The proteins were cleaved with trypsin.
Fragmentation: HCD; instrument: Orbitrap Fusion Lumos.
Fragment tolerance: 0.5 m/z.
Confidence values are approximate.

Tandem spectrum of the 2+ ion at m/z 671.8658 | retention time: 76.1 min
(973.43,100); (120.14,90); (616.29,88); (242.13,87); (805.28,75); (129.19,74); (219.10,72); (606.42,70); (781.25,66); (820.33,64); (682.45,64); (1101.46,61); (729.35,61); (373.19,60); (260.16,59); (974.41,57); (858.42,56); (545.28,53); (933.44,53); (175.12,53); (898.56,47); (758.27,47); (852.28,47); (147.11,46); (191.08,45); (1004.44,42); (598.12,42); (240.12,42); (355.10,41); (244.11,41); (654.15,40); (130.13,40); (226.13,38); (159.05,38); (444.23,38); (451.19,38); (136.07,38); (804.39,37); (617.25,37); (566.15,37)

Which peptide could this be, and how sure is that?
(+42.01)-AQQDELATAILK - 99%

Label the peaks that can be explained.
- y1, 147.11
- y2-H2O or b2, 242.13
- y2, 260.16
- y3, 373.19
- y4, 444.23
- y5, 545.28
- y6, 616.29
- y6 isotope, 617.25
- y7, 729.35
- y8, 858.42
- y9, 973.43
- y9 isotope, 974.41
- y10, 1101.46